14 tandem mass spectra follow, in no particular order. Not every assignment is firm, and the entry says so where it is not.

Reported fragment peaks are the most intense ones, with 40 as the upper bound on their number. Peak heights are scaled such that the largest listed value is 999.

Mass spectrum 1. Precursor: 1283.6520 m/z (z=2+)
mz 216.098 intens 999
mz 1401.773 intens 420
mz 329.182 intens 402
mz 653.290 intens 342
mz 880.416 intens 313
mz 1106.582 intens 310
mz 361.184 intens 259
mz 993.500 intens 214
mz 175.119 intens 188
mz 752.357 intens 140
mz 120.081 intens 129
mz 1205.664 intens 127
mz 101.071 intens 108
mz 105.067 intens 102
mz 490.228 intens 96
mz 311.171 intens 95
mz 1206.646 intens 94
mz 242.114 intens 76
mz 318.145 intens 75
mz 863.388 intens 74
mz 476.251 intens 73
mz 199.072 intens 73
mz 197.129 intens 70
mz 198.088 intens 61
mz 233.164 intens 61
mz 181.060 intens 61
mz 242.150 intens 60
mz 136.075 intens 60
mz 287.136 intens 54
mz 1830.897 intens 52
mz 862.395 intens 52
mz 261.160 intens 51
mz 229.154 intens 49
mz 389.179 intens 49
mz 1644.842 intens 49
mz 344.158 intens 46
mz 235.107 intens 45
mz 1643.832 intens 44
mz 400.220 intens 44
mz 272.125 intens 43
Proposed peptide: SQIFSTAADN[Deamidated]QPVVLIQVYEGER with an M+1 precursor (prob. 0.65); SQIFSTAADNQ[Deamidated]PVVLIQVYEGER with an M+1 precursor (prob. 0.15); SQIFSTAADNQPVVLIQVYEGER with an M+2 precursor (prob. 0.10)
Assignments (best match): Imm-Q = 101.071, Imm-F = 120.081, Imm-Y = 136.075, y1 = 175.119, int(PV) = 197.129, b2-H2O = 198.088, b2-NH3 = 199.072, b2 = 216.098, int(IF-CO) = 233.164, int(FS) = 235.107, int(QI) = 242.150, int(IF) = 261.160, y2-NH3 = 287.136, b3-H2O = 311.171, b3 = 329.182, y3-NH3 = 344.158, y3 = 361.184, b4 = 476.251, y4 = 490.228, y5 = 653.290, y6 = 752.357, y7-NH3 = 863.388, y7 = 880.416, y8 = 993.500, y9 = 1106.582, y12 = 1401.773

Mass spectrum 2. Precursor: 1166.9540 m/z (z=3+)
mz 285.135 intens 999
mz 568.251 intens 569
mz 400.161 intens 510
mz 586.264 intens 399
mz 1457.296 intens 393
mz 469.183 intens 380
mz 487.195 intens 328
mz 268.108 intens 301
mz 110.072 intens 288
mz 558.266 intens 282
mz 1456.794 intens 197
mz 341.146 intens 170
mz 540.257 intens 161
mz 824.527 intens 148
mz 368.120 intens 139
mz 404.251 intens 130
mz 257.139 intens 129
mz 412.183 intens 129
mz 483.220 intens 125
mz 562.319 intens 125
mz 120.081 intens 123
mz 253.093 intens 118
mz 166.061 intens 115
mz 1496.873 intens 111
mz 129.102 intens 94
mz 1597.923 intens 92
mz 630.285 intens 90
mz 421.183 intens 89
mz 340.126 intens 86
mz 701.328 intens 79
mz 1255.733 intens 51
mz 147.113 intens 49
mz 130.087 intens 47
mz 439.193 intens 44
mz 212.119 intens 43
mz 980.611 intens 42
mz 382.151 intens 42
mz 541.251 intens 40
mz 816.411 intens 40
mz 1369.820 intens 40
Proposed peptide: FHDSVPGGEAAFASALETLTGALFQRPPLISAVK with an M+1 precursor (prob. 0.90)
Assignments: Imm-H = 110.072, Imm-F = 120.081, y1-H2O = 129.102, y1-NH3 = 130.087, y1 = 147.113, int(HD) = 253.093, a2 = 257.139, b2 = 285.135, int(HDS) = 340.126, int(PGGE) = 341.146, b3-H2O = 382.151, b3 = 400.161, y4 = 404.251, int(PGGEA) = 412.183, int(HDSV) = 439.193, b4-H2O = 469.183, int(PGGEAA) = 483.220, b4 = 487.195, a5 = 558.266, b5-H2O = 568.251, b5 = 586.264, y8 = 824.527, y9 = 980.611, y11 = 1255.733, y29++ = 1456.794, y29++ 13C = 1457.296, y14 = 1496.873, y15 = 1597.923

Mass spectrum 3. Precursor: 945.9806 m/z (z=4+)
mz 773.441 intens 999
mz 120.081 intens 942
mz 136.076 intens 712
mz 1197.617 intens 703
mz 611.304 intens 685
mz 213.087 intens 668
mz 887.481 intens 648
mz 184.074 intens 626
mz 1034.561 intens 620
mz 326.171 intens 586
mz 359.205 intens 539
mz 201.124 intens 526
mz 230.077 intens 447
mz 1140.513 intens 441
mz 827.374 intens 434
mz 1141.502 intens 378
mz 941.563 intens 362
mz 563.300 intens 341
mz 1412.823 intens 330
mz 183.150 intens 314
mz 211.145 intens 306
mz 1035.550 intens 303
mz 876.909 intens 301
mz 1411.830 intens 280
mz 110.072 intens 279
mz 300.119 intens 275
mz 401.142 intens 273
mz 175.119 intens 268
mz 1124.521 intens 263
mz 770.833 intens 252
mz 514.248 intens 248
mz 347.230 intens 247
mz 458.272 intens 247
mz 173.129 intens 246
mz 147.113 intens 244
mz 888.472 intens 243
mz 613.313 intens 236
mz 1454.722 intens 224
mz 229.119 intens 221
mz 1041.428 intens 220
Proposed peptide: NDGNPATHSFVTSPDLVVAMSIAGSLYFNPLTDSLK with an M+2 precursor (prob. 0.90)
Assignments: Imm-H = 110.072, Imm-F = 120.081, Imm-Y = 136.076, y1 = 147.113, int(VT-CO) = 173.129, int(PL-CO) = 183.150, int(VT) = 201.124, int(PL) = 211.145, int(PD) = 213.087, int(DL) = 229.119, b2 = 230.077, int(SPD) = 300.119, int(PDL) = 326.171, y3 = 347.230, b4 = 401.142, int(PLTDS) = 514.248, y5 = 563.300, b15++ = 770.833, y7 = 773.441, b16++ = 827.374, b17++ = 876.909, y8 = 887.481, y9 = 1034.561, b10 = 1041.428, b11 = 1140.513, y10 = 1197.617

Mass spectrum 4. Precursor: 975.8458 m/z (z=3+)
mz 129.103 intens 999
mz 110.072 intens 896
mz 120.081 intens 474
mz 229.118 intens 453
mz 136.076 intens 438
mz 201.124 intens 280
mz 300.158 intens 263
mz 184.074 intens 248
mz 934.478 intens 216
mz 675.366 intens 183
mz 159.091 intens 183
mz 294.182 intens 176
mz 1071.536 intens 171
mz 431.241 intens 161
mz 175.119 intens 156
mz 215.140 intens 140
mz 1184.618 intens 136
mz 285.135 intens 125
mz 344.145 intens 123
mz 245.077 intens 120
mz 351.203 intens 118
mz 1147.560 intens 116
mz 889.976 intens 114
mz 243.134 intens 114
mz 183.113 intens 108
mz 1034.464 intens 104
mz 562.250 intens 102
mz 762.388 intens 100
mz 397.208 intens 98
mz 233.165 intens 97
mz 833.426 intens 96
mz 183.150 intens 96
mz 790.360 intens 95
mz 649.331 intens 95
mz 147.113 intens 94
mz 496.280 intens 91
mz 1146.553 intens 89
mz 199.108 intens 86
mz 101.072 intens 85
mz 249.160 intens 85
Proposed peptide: LDAFDEVVKEPGLEVVLHTASPFHFK with an M+1 precursor (prob. 0.99)
Assignments: Imm-H = 110.072, Imm-F = 120.081, y1-H2O = 129.103, y1 = 147.113, a2 = 201.124, int(LE-CO) = 215.140, b2 = 229.118, int(LE) = 243.134, int(DE) = 245.077, int(FH) = 285.135, y2 = 294.182, b3 = 300.158, int(DEV) = 344.145, int(EPGL) = 397.208, y3 = 431.241, b5 = 562.250, y5 = 675.366, y6 = 762.388, b7 = 790.360, y7 = 833.426, y16++ = 889.976, y8 = 934.478, y9 = 1071.536, b10 = 1146.553, b10 13C = 1147.560, y10 = 1184.618

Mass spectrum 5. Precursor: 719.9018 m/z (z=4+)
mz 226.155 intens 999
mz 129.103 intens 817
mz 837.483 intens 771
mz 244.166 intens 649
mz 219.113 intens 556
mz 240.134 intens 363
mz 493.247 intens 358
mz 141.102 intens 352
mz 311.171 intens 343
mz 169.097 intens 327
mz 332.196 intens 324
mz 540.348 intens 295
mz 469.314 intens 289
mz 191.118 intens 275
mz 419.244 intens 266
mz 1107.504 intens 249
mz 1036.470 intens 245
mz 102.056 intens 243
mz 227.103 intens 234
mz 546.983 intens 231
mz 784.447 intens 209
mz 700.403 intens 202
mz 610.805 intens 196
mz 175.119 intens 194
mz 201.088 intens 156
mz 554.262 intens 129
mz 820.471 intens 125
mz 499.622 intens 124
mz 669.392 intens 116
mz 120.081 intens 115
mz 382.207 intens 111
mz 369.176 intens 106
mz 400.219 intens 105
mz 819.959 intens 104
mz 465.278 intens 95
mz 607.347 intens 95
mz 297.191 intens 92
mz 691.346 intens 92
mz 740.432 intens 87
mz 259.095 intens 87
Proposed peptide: KAEAPKPAAPKPAAAPAAAAEEPAEAPKPK with an M+1 precursor (prob. 0.90)
Assignments: Imm-E = 102.056, y1-H2O = 129.103, int(AP-CO) = 141.102, int(AP) = 169.097, int(AE) = 201.088, y2-H2O = 226.155, int(EP) = 227.103, b5-H2O++ = 240.134, y2 = 244.166, int(APK) = 297.191, b3-H2O = 311.171, int(AEAP) = 369.176, b4-H2O = 382.207, b4 = 400.219, y8++ = 419.244, int(PKPAA) = 465.278, y4 = 469.314, b16+++ = 499.622, y5 = 540.348, b18+++ = 546.983, b6-H2O = 607.347, y12-NH3++ = 610.805, y6 = 669.392, b15++ = 700.403, y7 = 740.432, b17++ = 784.447, b18++ = 819.959, y8-NH3 = 820.471, y8 = 837.483

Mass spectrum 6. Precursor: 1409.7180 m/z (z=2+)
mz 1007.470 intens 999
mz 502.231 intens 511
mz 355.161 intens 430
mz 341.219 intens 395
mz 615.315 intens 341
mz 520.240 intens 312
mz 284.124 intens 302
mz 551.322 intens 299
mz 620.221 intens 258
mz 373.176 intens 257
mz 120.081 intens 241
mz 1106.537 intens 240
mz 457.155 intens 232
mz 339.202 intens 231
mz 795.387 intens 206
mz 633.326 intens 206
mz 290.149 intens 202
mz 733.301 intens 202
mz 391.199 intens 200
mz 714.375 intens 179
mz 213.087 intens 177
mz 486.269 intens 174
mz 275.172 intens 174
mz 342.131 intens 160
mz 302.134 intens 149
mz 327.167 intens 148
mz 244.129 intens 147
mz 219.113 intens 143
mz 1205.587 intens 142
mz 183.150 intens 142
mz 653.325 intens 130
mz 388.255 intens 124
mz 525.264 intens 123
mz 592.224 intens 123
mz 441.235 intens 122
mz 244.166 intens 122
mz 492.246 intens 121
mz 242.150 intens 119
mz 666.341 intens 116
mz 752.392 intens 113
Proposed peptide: ETAAFIVEPIQGEAGVVVPDEDYLQK with an M+1 precursor (prob. 0.90)
Assignments: Imm-F = 120.081, b2-H2O = 213.087, int(AF) = 219.113, int(IQ) = 242.150, int(TAA) = 244.129, y2 = 275.172, b3-H2O = 284.124, int(AAF) = 290.149, b3 = 302.134, int(PIQ) = 339.202, int(PDE) = 342.131, b4-H2O = 355.161, b4 = 373.176, y3 = 388.255, int(TAAF) = 391.199, int(PDED) = 457.155, a5 = 492.246, b5-H2O = 502.231, b5 = 520.240, int(PIQGE) = 525.264, y4 = 551.322, b6-H2O = 615.315, int(PDEDY) = 620.221, b6 = 633.326, y5 = 666.341, b7-H2O = 714.375, int(PDEDYL) = 733.301, y6 = 795.387, y8 = 1007.470, y9 = 1106.537

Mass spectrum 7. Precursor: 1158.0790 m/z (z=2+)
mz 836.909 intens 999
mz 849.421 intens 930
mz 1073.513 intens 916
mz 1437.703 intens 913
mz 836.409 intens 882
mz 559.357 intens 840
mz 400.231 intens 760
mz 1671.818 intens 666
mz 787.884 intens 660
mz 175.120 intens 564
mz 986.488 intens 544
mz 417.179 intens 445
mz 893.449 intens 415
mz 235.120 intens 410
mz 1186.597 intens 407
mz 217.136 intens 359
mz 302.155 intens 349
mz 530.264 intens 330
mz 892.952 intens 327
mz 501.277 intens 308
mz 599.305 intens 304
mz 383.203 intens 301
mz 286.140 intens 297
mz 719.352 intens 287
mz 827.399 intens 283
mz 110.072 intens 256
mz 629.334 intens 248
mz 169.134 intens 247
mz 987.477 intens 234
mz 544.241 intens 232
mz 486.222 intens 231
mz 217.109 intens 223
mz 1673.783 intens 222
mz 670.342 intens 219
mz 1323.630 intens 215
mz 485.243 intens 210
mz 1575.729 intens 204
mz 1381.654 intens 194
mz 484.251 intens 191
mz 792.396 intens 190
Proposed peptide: LMGLDLPHGGHLSHGYQTPQR with an M+1 precursor (prob. 0.99)
Assignments: Imm-H = 110.072, y1 = 175.120, a2 = 217.136, int(PH) = 235.120, int(GLD) = 286.140, b3 = 302.155, y3-NH3 = 383.203, y3 = 400.231, int(MGLD) = 417.179, y4-NH3 = 484.251, int(PHGGH) = 486.222, y4 = 501.277, b5 = 530.264, int(PHGGHL) = 599.305, y5 = 629.334, y13++ = 719.352, y14++ = 787.884, y6 = 792.396, y15-H2O++ = 827.399, y15++ = 836.409, y15++ 13C = 836.909, y7 = 849.421, y16++ = 892.952, y16++ 13C = 893.449, y8 = 986.488, y9 = 1073.513, y10 = 1186.597, y13 = 1437.703, y15 = 1671.818

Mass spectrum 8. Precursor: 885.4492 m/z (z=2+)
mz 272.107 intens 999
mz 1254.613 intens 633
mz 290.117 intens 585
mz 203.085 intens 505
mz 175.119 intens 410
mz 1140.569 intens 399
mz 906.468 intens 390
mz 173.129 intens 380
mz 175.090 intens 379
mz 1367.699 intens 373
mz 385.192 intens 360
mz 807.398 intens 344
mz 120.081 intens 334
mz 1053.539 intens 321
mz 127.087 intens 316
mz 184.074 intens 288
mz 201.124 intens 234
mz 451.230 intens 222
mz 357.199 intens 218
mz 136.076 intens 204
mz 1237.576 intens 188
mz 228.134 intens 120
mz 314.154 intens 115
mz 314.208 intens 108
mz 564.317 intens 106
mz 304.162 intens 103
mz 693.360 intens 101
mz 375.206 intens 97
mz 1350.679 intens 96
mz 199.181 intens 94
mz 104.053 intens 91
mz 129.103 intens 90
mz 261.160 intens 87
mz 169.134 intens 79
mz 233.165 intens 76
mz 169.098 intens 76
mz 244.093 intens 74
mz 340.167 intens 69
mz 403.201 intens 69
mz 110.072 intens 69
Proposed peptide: unassigned

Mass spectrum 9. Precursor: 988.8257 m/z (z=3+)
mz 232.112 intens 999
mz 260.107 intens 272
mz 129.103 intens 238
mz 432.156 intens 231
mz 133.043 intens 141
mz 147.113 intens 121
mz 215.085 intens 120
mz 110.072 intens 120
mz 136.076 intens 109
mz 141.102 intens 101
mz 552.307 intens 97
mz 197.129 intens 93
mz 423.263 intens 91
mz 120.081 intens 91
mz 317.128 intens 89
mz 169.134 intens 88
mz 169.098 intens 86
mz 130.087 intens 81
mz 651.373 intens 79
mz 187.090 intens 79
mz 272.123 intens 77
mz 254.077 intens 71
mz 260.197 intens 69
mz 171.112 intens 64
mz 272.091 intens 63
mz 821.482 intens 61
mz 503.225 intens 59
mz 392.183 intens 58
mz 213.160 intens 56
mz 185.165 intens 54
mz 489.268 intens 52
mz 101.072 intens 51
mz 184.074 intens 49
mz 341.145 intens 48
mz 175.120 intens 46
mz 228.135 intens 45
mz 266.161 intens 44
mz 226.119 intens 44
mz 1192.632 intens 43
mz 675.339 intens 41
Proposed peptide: C[Carbamidomethyl]VGDVTFGPMLAHKAEEEAVAVVEYIK with an M+2 precursor (prob. 0.90)
Assignments: Imm-H = 110.072, Imm-F = 120.081, y1-H2O = 129.103, y1-NH3 = 130.087, a1 = 133.043, Imm-Y = 136.076, y1 = 147.113, int(AV) = 171.112, a2 = 232.112, b2 = 260.107, y2 = 260.197, int(HK) = 266.161, int(VGD) = 272.123, b3 = 317.128, int(VEY) = 392.183, y3 = 423.263, b4 = 432.156, y4 = 552.307, y5 = 651.373, y7 = 821.482

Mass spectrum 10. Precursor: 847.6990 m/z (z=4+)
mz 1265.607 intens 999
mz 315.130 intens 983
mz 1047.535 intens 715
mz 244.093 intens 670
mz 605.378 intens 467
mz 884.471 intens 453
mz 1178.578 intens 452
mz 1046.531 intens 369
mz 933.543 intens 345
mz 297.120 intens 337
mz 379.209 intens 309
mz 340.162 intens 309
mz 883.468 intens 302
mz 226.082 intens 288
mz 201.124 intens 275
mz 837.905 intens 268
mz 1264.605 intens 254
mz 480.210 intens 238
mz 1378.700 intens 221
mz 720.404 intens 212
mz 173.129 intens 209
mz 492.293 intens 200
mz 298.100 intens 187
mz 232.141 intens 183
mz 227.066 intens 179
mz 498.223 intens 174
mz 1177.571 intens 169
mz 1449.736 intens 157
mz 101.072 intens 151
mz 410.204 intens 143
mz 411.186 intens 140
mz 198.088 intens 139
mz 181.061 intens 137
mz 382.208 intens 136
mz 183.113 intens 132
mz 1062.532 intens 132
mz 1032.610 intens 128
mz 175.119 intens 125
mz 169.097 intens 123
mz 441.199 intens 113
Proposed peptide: TVLMMGGKVEPIDDM[Oxidation]PAGNIVGLVGIDQFLLK with an M+1 precursor (prob. 0.15); TVLMM[Oxidation]GGKVEPIDDMPAGNIVGLVGIDQFLLK with an M+1 precursor (prob. 0.15); TVLM[Oxidation]MGGKVEPIDDMPAGNIVGLVGIDQFLLK with an M+1 precursor (prob. 0.15); TVLMM[Oxidation]GGKVEPIDDMPAGN[Deamidated]IVGLVGIDQFLLK (prob. 0.05)
Assignments (best match): Imm-Q = 101.072, a2 = 173.129, b2-H2O = 183.113, b2 = 201.124, y8 = 933.543, y9 = 1032.610, b10 = 1046.531, b10 13C = 1047.535

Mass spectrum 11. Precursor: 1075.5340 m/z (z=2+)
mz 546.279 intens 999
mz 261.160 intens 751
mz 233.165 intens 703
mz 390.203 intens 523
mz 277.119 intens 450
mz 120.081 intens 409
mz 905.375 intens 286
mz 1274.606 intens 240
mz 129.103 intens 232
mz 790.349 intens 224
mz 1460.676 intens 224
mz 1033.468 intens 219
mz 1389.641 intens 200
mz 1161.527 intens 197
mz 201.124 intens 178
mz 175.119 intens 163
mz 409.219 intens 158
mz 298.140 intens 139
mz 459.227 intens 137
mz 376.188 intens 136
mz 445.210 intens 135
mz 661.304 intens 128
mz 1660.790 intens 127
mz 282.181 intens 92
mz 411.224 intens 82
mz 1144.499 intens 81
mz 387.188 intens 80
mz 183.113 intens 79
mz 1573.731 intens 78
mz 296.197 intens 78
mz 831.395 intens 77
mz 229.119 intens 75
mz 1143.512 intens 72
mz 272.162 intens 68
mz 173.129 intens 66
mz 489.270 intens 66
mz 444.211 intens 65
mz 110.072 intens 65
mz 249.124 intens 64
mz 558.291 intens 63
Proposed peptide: IFEVSLADLQKDEDHSFR with an M+1 precursor (prob. 0.99)
Assignments: Imm-H = 110.072, Imm-F = 120.081, int(SL-CO) = 173.129, y1 = 175.119, int(SL-H2O) = 183.113, int(SL) = 201.124, int(EV) = 229.119, a2 = 233.165, int(FE-CO) = 249.124, b2 = 261.160, int(SLA) = 272.162, int(FE) = 277.119, int(FEV) = 376.188, int(SLAD) = 387.188, b3 = 390.203, y3 = 409.219, b4 = 489.270, y4 = 546.279, b5-H2O = 558.291, y5 = 661.304, y6 = 790.349, y7 = 905.375, y8 = 1033.468, y9-H2O = 1143.512, y9-NH3 = 1144.499, y9 = 1161.527, y10 = 1274.606, y11 = 1389.641, y12 = 1460.676, y14 = 1660.790

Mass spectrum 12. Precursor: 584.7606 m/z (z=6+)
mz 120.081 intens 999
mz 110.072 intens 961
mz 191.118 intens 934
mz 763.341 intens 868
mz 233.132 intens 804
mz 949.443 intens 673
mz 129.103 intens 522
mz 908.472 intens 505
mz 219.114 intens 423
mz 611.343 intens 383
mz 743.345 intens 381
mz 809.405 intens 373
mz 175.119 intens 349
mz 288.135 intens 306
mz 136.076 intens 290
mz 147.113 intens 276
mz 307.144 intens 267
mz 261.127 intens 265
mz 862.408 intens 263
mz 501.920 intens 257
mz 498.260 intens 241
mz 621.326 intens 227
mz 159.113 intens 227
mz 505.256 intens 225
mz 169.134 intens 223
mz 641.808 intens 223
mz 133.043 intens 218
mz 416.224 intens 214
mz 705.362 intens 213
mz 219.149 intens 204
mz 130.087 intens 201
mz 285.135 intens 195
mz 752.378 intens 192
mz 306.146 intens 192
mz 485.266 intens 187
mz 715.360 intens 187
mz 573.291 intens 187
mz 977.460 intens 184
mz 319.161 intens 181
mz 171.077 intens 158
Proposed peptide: RGFHIHTFGDNTN[Deamidated]GC[Carbamidomethyl]TSAGPHFNPHGTTHGDR (prob. 0.45); RGFHIHTFGDNTNGC[Carbamidomethyl]TSAGPHFN[Deamidated]PHGTTHGDR (prob. 0.10)
Assignments (best match): Imm-H = 110.072, Imm-F = 120.081, Imm-C(cam) = 133.043, y1 = 175.119, int(TFG-H2O) = 288.135, int(TFG) = 306.146, b7-H2O++ = 416.224, b4 = 498.260, b5 = 611.343, b11++ = 641.808, y7 = 743.345, y9 = 977.460

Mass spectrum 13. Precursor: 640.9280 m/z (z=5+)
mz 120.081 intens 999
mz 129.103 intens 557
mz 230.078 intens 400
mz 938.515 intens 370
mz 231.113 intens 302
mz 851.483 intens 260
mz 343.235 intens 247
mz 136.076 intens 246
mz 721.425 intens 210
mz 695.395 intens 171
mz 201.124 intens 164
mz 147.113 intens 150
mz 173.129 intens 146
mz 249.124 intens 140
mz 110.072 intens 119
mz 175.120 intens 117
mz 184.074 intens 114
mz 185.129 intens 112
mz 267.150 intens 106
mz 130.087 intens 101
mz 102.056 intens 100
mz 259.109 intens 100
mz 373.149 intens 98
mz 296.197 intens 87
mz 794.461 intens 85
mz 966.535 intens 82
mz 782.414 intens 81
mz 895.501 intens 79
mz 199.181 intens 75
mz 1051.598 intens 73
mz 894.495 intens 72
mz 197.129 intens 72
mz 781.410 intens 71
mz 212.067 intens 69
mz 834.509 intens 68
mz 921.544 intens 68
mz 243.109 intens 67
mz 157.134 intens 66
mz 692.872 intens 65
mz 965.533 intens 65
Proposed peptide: EFNQVEIKPEM[Oxidation]VGHYLAEFSISYKPVK with an M+2 precursor (prob. 0.45); EFNQ[Deamidated]VEIKPEM[Oxidation]VGHYLAEFSISYKPVK with an M+1 precursor (prob. 0.05); EFN[Deamidated]QVEIKPEM[Oxidation]VGHYLAEFSISYKPVK with an M+1 precursor (prob. 0.05)
Assignments (best match): a1 = 102.056, Imm-H = 110.072, Imm-F = 120.081, y1-H2O = 129.103, y1-NH3 = 130.087, Imm-Y = 136.076, y1 = 147.113, int(LA-CO) = 157.134, int(SI-CO) = 173.129, int(LA) = 185.129, int(PV) = 197.129, int(SI) = 201.124, int(NQ) = 243.109, a2 = 249.124, b2-H2O = 259.109, y3 = 343.235, b3-H2O = 373.149, y6 = 721.425, y7 = 834.509, y8 = 921.544

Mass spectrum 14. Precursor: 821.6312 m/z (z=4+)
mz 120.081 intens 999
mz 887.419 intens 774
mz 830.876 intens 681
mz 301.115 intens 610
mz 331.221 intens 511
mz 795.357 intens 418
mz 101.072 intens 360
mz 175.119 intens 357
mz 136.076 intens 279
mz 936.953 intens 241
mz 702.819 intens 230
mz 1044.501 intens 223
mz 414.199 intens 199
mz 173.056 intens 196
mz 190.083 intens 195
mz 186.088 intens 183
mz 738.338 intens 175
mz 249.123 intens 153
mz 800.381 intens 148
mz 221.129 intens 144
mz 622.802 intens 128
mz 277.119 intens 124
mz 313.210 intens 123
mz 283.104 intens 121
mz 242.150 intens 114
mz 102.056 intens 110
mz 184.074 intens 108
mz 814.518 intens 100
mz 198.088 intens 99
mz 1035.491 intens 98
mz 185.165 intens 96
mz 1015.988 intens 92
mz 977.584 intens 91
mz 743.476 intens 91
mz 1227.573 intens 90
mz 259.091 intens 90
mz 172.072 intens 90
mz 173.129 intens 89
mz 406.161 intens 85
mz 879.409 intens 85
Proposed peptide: DGQLQTFEEFGGTVLANAC[Carbamidomethyl]GPC[Carbamidomethyl]IGQWDRR with an M+1 precursor (prob. 0.95)
Assignments: Imm-Q = 101.072, Imm-E = 102.056, Imm-F = 120.081, b2 = 173.056, y1 = 175.119, int(GQ) = 186.088, int(TF-CO) = 221.129, int(QL) = 242.150, int(TF) = 249.123, int(EE) = 259.091, int(FE) = 277.119, b3-H2O = 283.104, b3 = 301.115, y2-H2O = 313.210, y2 = 331.221, int(FEE) = 406.161, b4 = 414.199, y10++ = 622.802, y11++ = 702.819, y12++ = 738.338, y13++ = 795.357, y6-NH3 = 800.381, y14++ = 830.876, y15++ = 887.419, y16++ = 936.953, y18++ = 1015.988, y19-H2O++ = 1035.491, y19++ = 1044.501, y10-NH3 = 1227.573

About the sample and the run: This sample is of Neurospora crassa origin. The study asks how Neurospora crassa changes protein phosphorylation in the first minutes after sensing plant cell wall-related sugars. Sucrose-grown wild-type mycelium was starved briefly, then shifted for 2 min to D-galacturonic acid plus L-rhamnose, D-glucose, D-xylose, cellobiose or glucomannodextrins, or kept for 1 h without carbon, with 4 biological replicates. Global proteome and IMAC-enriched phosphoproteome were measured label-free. Sample conditions: strain: FGSC 2489; genotype: wild type; medium: Vogel's salts, pre-grown on 2% sucrose; treatment: D-galacturonic acid + L-rhamnose; dose: 1 mM each; time: 2 minute. Digestion of the proteins employed trypsin. Instrument of acquisition: Q Exactive.